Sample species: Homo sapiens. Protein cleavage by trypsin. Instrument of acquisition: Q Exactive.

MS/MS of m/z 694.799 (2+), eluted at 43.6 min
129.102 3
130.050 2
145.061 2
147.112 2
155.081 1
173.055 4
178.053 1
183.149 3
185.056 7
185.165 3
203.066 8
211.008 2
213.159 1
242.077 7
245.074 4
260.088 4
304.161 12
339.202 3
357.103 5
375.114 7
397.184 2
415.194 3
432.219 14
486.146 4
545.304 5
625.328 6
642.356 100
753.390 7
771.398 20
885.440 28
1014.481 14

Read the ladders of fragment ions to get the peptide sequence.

The uncharged mass of the precursor at m/z 694.799 (2+) is 1387.583 Da.

y series read C-terminus first; origin at water plus a proton (19.018):
y2 304.161: +285.143 = possibly E + R, or V + W (order not shown)
y3 432.219: +128.058 = Q
y4 545.304: +113.085 = L/I
y5 642.356: +97.052 = P
y6 771.398: +129.042 = E
y7 885.440: +114.042 = N
y8 1014.481: +129.041 = E
What is left from the last y ion to MH+: 374.11 = a stretch that the mass alone does not identify

b series from the N-terminal end, starting value H+ (1.007):
b2 203.066: +202.059 = possibly A + M, or D + S (order not shown)
b3 260.088: +57.022 = G
b4 375.114: +115.026 = D

Reading, N- to C-terminus: (202.059 Da)GDENEPLQ(285.143 Da) (unresolved stretches are given as masses). L = Leu or Ile.

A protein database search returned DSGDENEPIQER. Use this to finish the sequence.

202.059: DS, 202.059 by calculation
285.143: ER, 285.144 by calculation
Its calculated mass is 1387.585 Da, and the precursor gives 1387.583.

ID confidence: very strong
Fragment ions: internal SG = 145.061; internal GD = 173.055; b2-H2O = 185.056; b2 = 203.066; b3-H2O = 242.077; internal DE = 245.074; b3 = 260.088; y2 = 304.161; internal PIQ = 339.202; b4-H2O = 357.103; b4 = 375.114; y3-NH3 = 415.194; y3 = 432.219; b5-H2O = 486.146; y4 = 545.304; y5-NH3 = 625.328; y5 = 642.356; y6-H2O = 753.390; y6 = 771.398; y7 = 885.440; y8 = 1014.481